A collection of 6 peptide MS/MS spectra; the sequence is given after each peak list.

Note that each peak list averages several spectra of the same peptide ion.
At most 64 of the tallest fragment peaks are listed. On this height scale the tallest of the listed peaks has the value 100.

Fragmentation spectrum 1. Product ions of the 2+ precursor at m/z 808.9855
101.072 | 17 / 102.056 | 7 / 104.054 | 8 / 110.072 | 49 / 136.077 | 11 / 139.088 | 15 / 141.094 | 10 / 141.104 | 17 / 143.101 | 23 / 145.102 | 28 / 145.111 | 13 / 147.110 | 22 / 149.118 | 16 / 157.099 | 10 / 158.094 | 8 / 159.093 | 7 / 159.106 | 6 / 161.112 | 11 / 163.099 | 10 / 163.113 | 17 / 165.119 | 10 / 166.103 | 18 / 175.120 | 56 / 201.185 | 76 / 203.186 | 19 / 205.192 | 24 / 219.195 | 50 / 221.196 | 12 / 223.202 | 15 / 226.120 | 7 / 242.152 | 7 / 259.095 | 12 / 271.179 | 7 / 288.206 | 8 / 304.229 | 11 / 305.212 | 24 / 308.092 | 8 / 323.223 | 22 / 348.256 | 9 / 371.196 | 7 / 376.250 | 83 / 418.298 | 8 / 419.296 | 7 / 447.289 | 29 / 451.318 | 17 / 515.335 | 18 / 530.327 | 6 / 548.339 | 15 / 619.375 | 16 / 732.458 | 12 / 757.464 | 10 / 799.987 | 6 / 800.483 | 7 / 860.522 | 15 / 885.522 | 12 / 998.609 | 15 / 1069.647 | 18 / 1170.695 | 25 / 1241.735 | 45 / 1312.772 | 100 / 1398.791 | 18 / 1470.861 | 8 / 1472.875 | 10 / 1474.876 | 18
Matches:
#1 [+304.2054]-AATALQLEQVLR, 0.99
Modified residues: an iTRAQ 8-plex tag on the N-terminus
Marked peaks:
101.072 | 17 "imm. Q" / 102.056 | 7 "imm. E" / 104.054 | 8 "none" / 110.072 | 49 "none" / 136.077 | 11 "none" / 139.088 | 15 "none" / 141.094 | 10 "none" / 141.104 | 17 "none" / 143.101 | 23 "none" / 145.102 | 28 "none" / 145.111 | 13 "none" / 147.110 | 22 "none" / 149.118 | 16 "none" / 157.099 | 10 "none" / 158.094 | 8 "y1-NH3" / 159.093 | 7 "none" / 159.106 | 6 "none" / 161.112 | 11 "none" / 163.099 | 10 "none" / 163.113 | 17 "none" / 165.119 | 10 "none" / 166.103 | 18 "none" / 175.120 | 56 "y1" / 201.185 | 76 "none" / 203.186 | 19 "none" / 205.192 | 24 "none" / 219.195 | 50 "none" / 221.196 | 12 "none" / 223.202 | 15 "none" / 226.120 | 7 "none" / 242.152 | 7 "internal-LQ" / 259.095 | 12 "none" / 271.179 | 7 "y2-NH3" / 288.206 | 8 "y2" / 304.229 | 11 "none" / 305.212 | 24 "cleaved tag" / 308.092 | 8 "none" / 323.223 | 22 "none" / 348.256 | 9 "a1" / 371.196 | 7 "internal-QLE" / 376.250 | 83 "b1" / 418.298 | 8 "none" / 419.296 | 7 "a2" / 447.289 | 29 "b2" / 451.318 | 17 "none" / 515.335 | 18 "y4" / 530.327 | 6 "b3-H2O" / 548.339 | 15 "b3" / 619.375 | 16 "b4" / 732.458 | 12 "b5" / 757.464 | 10 "y6" / 799.987 | 6 "precursor-H2O++" / 800.483 | 7 "precursor-NH3++" / 860.522 | 15 "b6" / 885.522 | 12 "y7" / 998.609 | 15 "y8" / 1069.647 | 18 "y9" / 1170.695 | 25 "y10" / 1241.735 | 45 "y11" / 1312.772 | 100 "none" / 1398.791 | 18 "none" / 1470.861 | 8 "none" / 1472.875 | 10 "none" / 1474.876 | 18 "none"

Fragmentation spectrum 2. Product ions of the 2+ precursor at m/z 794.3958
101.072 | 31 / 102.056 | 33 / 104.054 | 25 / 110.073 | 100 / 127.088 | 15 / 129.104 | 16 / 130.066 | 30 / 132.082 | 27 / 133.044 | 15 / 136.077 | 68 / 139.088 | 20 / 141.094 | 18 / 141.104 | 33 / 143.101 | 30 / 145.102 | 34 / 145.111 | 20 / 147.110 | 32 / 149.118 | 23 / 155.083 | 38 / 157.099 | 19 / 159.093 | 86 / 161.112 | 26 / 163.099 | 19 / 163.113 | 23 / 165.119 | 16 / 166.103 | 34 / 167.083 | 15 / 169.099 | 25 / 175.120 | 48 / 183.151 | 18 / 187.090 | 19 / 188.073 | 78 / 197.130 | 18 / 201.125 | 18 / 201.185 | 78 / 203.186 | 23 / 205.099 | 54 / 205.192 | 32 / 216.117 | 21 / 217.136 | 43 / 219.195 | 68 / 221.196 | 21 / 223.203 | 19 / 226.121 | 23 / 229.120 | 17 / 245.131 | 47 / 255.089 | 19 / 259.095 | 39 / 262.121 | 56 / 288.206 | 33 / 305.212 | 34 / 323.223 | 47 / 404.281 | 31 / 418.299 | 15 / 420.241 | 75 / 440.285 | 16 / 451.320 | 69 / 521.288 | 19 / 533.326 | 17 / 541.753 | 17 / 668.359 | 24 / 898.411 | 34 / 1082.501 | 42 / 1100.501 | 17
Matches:
#1 [+304.2054]-DTFDDTTILGW, 0.99
Modified residues: an iTRAQ 8-plex tag on the N-terminus
Marked peaks:
101.072 | 31 "none" / 102.056 | 33 "none" / 104.054 | 25 "none" / 110.073 | 100 "none" / 127.088 | 15 "none" / 129.104 | 16 "none" / 130.066 | 30 "none" / 132.082 | 27 "none" / 133.044 | 15 "none" / 136.077 | 68 "none" / 139.088 | 20 "none" / 141.094 | 18 "none" / 141.104 | 33 "none" / 143.101 | 30 "none" / 145.102 | 34 "none" / 145.111 | 20 "none" / 147.110 | 32 "none" / 149.118 | 23 "none" / 155.083 | 38 "none" / 157.099 | 19 "none" / 159.093 | 86 "imm. W" / 161.112 | 26 "none" / 163.099 | 19 "none" / 163.113 | 23 "none" / 165.119 | 16 "none" / 166.103 | 34 "none" / 167.083 | 15 "none" / 169.099 | 25 "none" / 175.120 | 48 "none" / 183.151 | 18 "none" / 187.090 | 19 "y1-H2O" / 188.073 | 78 "none" / 197.130 | 18 "none" / 201.125 | 18 "none" / 201.185 | 78 "none" / 203.186 | 23 "none" / 205.099 | 54 "y1" / 205.192 | 32 "none" / 216.117 | 21 "none" / 217.136 | 43 "none" / 219.195 | 68 "none" / 221.196 | 21 "none" / 223.203 | 19 "none" / 226.121 | 23 "none" / 229.120 | 17 "none" / 245.131 | 47 "none" / 255.089 | 19 "none" / 259.095 | 39 "none" / 262.121 | 56 "y2" / 288.206 | 33 "none" / 305.212 | 34 "cleaved tag" / 323.223 | 47 "none" / 404.281 | 31 "none" / 418.299 | 15 "none" / 420.241 | 75 "b1" / 440.285 | 16 "none" / 451.320 | 69 "none" / 521.288 | 19 "b2" / 533.326 | 17 "none" / 541.753 | 17 "none" / 668.359 | 24 "b3" / 898.411 | 34 "b5" / 1082.501 | 42 "b7-H2O" / 1100.501 | 17 "b7"

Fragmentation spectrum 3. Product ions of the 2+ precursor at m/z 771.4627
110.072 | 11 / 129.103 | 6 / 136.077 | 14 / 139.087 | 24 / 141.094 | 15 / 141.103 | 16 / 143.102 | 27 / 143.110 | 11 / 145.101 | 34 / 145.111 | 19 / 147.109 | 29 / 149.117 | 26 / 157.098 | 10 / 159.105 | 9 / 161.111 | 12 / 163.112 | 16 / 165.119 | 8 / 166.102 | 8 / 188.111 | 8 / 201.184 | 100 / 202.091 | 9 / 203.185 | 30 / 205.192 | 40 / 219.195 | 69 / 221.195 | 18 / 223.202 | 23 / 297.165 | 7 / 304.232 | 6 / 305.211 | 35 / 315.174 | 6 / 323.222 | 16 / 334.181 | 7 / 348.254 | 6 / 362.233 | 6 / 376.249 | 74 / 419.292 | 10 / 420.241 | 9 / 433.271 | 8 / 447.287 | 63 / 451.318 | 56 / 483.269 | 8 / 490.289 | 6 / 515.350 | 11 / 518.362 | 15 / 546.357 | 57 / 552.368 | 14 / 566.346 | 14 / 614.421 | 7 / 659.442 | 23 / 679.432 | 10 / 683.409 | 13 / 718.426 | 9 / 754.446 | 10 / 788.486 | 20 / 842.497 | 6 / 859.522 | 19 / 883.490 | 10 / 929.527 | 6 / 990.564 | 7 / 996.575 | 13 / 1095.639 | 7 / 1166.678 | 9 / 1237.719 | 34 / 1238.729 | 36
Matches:
#1 [+304.2054]-AAVIEAMTK[+304.2054], 0.99
Modified residues: an iTRAQ 8-plex tag on the N-terminus and an iTRAQ 8-plex tag on K9
Marked peaks:
110.072 | 11 "none" / 129.103 | 6 "none" / 136.077 | 14 "none" / 139.087 | 24 "none" / 141.094 | 15 "none" / 141.103 | 16 "none" / 143.102 | 27 "none" / 143.110 | 11 "none" / 145.101 | 34 "none" / 145.111 | 19 "none" / 147.109 | 29 "none" / 149.117 | 26 "none" / 157.098 | 10 "none" / 159.105 | 9 "none" / 161.111 | 12 "none" / 163.112 | 16 "none" / 165.119 | 8 "none" / 166.102 | 8 "none" / 188.111 | 8 "none" / 201.184 | 100 "none" / 202.091 | 9 "none" / 203.185 | 30 "none" / 205.192 | 40 "none" / 219.195 | 69 "none" / 221.195 | 18 "none" / 223.202 | 23 "none" / 297.165 | 7 "none" / 304.232 | 6 "none" / 305.211 | 35 "cleaved tag" / 315.174 | 6 "none" / 323.222 | 16 "none" / 334.181 | 7 "none" / 348.254 | 6 "a1" / 362.233 | 6 "none" / 376.249 | 74 "b1" / 419.292 | 10 "a2" / 420.241 | 9 "none" / 433.271 | 8 "none" / 447.287 | 63 "b2" / 451.318 | 56 "y1" / 483.269 | 8 "none" / 490.289 | 6 "none" / 515.350 | 11 "none" / 518.362 | 15 "a3" / 546.357 | 57 "b3" / 552.368 | 14 "y2" / 566.346 | 14 "none" / 614.421 | 7 "none" / 659.442 | 23 "b4" / 679.432 | 10 "none" / 683.409 | 13 "y3" / 718.426 | 9 "none" / 754.446 | 10 "y4" / 788.486 | 20 "b5" / 842.497 | 6 "none" / 859.522 | 19 "b6" / 883.490 | 10 "y5" / 929.527 | 6 "none" / 990.564 | 7 "b7" / 996.575 | 13 "y6" / 1095.639 | 7 "y7" / 1166.678 | 9 "y8" / 1237.719 | 34 "none" / 1238.729 | 36 "none"

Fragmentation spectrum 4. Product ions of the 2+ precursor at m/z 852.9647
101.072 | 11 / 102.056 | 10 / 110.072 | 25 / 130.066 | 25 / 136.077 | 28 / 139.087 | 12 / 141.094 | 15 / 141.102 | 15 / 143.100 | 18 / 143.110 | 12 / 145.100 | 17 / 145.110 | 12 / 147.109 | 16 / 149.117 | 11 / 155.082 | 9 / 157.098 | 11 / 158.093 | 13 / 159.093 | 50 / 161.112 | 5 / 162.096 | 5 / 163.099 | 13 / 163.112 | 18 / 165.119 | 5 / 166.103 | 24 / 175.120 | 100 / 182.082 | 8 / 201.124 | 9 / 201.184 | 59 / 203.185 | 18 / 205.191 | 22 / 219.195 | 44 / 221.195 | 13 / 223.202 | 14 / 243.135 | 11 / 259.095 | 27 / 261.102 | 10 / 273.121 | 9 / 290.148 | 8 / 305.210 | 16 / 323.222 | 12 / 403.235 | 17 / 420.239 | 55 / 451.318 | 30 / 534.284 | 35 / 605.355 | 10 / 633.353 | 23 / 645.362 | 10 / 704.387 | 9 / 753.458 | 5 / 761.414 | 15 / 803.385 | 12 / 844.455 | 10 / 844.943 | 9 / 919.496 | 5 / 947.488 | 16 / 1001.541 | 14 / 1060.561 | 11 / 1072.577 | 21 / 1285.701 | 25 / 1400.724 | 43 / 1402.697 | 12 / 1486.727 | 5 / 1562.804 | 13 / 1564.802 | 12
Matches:
#1 [+304.2054]-DNVAGWILELDR, 0.99
Modified residues: an iTRAQ 8-plex tag on the N-terminus
Marked peaks:
101.072 | 11 "none" / 102.056 | 10 "imm. E" / 110.072 | 25 "none" / 130.066 | 25 "none" / 136.077 | 28 "none" / 139.087 | 12 "none" / 141.094 | 15 "none" / 141.102 | 15 "none" / 143.100 | 18 "none" / 143.110 | 12 "none" / 145.100 | 17 "none" / 145.110 | 12 "none" / 147.109 | 16 "none" / 149.117 | 11 "none" / 155.082 | 9 "none" / 157.098 | 11 "none" / 158.093 | 13 "y1-NH3" / 159.093 | 50 "imm. W" / 161.112 | 5 "none" / 162.096 | 5 "none" / 163.099 | 13 "none" / 163.112 | 18 "none" / 165.119 | 5 "none" / 166.103 | 24 "none" / 175.120 | 100 "y1" / 182.082 | 8 "none" / 201.124 | 9 "none" / 201.184 | 59 "none" / 203.185 | 18 "none" / 205.191 | 22 "none" / 219.195 | 44 "none" / 221.195 | 13 "none" / 223.202 | 14 "none" / 243.135 | 11 "none" / 259.095 | 27 "none" / 261.102 | 10 "none" / 273.121 | 9 "y2-NH3" / 290.148 | 8 "y2" / 305.210 | 16 "cleaved tag" / 323.222 | 12 "none" / 403.235 | 17 "y3" / 420.239 | 55 "b1" / 451.318 | 30 "none" / 534.284 | 35 "b2" / 605.355 | 10 "a3" / 633.353 | 23 "b3" / 645.362 | 10 "y5" / 704.387 | 9 "b4" / 753.458 | 5 "none" / 761.414 | 15 "b5" / 803.385 | 12 "none" / 844.455 | 10 "precursor-NH3++" / 844.943 | 9 "precursor-NH3++ isotope" / 919.496 | 5 "a6" / 947.488 | 16 "b6" / 1001.541 | 14 "y8" / 1060.561 | 11 "b7" / 1072.577 | 21 "y9" / 1285.701 | 25 "y11" / 1400.724 | 43 "none" / 1402.697 | 12 "none" / 1486.727 | 5 "none" / 1562.804 | 13 "none" / 1564.802 | 12 "none"

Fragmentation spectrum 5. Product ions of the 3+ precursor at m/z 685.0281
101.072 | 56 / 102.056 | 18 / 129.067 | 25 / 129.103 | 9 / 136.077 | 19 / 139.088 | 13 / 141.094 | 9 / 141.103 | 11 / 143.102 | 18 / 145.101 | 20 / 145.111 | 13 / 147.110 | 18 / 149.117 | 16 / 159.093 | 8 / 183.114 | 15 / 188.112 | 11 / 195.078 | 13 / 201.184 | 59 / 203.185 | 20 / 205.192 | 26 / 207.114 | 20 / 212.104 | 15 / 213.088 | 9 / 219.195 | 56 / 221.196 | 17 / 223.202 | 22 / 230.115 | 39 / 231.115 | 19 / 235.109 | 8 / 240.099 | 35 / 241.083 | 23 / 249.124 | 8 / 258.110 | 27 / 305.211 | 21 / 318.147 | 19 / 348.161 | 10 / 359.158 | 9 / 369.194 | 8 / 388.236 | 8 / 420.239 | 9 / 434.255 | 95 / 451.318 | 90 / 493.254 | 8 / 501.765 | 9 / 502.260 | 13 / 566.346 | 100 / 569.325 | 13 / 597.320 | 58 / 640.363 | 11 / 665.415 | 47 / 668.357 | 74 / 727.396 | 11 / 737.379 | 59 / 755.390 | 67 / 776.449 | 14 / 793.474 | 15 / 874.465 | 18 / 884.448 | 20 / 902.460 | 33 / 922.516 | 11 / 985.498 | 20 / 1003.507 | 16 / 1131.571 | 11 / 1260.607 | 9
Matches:
#1 [+304.2054]-EYASFTQEQVDK[+304.2054], 0.99
Modified residues: an iTRAQ 8-plex tag on the N-terminus and an iTRAQ 8-plex tag on K12
Marked peaks:
101.072 | 56 "imm. Q" / 102.056 | 18 "imm. E" / 129.067 | 25 "none" / 129.103 | 9 "none" / 136.077 | 19 "imm. Y" / 139.088 | 13 "none" / 141.094 | 9 "none" / 141.103 | 11 "none" / 143.102 | 18 "none" / 145.101 | 20 "none" / 145.111 | 13 "none" / 147.110 | 18 "none" / 149.117 | 16 "none" / 159.093 | 8 "none" / 183.114 | 15 "none" / 188.112 | 11 "none" / 195.078 | 13 "none" / 201.184 | 59 "none" / 203.185 | 20 "none" / 205.192 | 26 "none" / 207.114 | 20 "internal-YA-CO" / 212.104 | 15 "internal-TQ-H2O" / 213.088 | 9 "none" / 219.195 | 56 "none" / 221.196 | 17 "none" / 223.202 | 22 "none" / 230.115 | 39 "internal-TQ" / 231.115 | 19 "internal-FT-H2O" / 235.109 | 8 "internal-YA" / 240.099 | 35 "internal-QE-H2O" / 241.083 | 23 "none" / 249.124 | 8 "internal-FT" / 258.110 | 27 "internal-QE" / 305.211 | 21 "cleaved tag" / 318.147 | 19 "none" / 348.161 | 10 "none" / 359.158 | 9 "internal-TQE" / 369.194 | 8 "none" / 388.236 | 8 "y4-H2O++" / 420.239 | 9 "none" / 434.255 | 95 "b1" / 451.318 | 90 "y1" / 493.254 | 8 "none" / 501.765 | 9 "none" / 502.260 | 13 "none" / 566.346 | 100 "y2" / 569.325 | 13 "a2" / 597.320 | 58 "b2" / 640.363 | 11 "a3" / 665.415 | 47 "y3" / 668.357 | 74 "b3" / 727.396 | 11 "a4" / 737.379 | 59 "b4-H2O" / 755.390 | 67 "b4" / 776.449 | 14 "y4-NH3" / 793.474 | 15 "y4" / 874.465 | 18 "a5" / 884.448 | 20 "b5-H2O" / 902.460 | 33 "b5" / 922.516 | 11 "y5" / 985.498 | 20 "b6-H2O" / 1003.507 | 16 "b6" / 1131.571 | 11 "b7" / 1260.607 | 9 "b8"

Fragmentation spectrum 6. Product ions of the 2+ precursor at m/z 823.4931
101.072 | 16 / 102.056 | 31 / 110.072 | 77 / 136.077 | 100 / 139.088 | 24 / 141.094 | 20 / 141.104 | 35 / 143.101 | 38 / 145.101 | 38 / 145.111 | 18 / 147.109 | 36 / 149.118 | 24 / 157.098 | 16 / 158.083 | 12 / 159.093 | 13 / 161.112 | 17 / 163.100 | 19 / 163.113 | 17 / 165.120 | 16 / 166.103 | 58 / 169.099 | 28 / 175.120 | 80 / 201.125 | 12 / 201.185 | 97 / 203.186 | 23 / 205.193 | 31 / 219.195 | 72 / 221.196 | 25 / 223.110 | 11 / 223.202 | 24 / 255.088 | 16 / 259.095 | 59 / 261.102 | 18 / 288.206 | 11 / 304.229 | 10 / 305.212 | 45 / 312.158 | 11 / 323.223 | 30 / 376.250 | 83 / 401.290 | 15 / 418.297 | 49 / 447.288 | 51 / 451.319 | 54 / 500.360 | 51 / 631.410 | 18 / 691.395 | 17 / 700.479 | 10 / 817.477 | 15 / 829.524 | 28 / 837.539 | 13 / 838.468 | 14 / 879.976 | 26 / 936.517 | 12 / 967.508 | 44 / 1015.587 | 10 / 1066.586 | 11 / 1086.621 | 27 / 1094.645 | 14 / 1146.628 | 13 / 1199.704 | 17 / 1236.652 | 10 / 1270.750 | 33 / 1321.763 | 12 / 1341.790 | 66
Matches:
#1 [+304.2054]-AALAADITDVIIR, 0.99
Modified residues: an iTRAQ 8-plex tag on the N-terminus
Marked peaks:
101.072 | 16 "none" / 102.056 | 31 "none" / 110.072 | 77 "none" / 136.077 | 100 "none" / 139.088 | 24 "none" / 141.094 | 20 "none" / 141.104 | 35 "none" / 143.101 | 38 "none" / 145.101 | 38 "none" / 145.111 | 18 "none" / 147.109 | 36 "none" / 149.118 | 24 "none" / 157.098 | 16 "none" / 158.083 | 12 "none" / 159.093 | 13 "none" / 161.112 | 17 "none" / 163.100 | 19 "none" / 163.113 | 17 "none" / 165.120 | 16 "none" / 166.103 | 58 "none" / 169.099 | 28 "none" / 175.120 | 80 "y1" / 201.125 | 12 "none" / 201.185 | 97 "none" / 203.186 | 23 "none" / 205.193 | 31 "none" / 219.195 | 72 "none" / 221.196 | 25 "none" / 223.110 | 11 "none" / 223.202 | 24 "none" / 255.088 | 16 "none" / 259.095 | 59 "none" / 261.102 | 18 "none" / 288.206 | 11 "y2" / 304.229 | 10 "none" / 305.212 | 45 "cleaved tag" / 312.158 | 11 "none" / 323.223 | 30 "none" / 376.250 | 83 "b1" / 401.290 | 15 "y3" / 418.297 | 49 "none" / 447.288 | 51 "b2" / 451.319 | 54 "none" / 500.360 | 51 "y4" / 631.410 | 18 "b4" / 691.395 | 17 "none" / 700.479 | 10 "none" / 817.477 | 15 "b6" / 829.524 | 28 "y7" / 837.539 | 13 "none" / 838.468 | 14 "none" / 879.976 | 26 "none" / 936.517 | 12 "none" / 967.508 | 44 "none" / 1015.587 | 10 "y9" / 1066.586 | 11 "none" / 1086.621 | 27 "y10" / 1094.645 | 14 "none" / 1146.628 | 13 "b9" / 1199.704 | 17 "y11" / 1236.652 | 10 "none" / 1270.750 | 33 "y12" / 1321.763 | 12 "none" / 1341.790 | 66 "none"

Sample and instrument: The material is from Escherichia coli. The peptide ions were fragmented by HCD.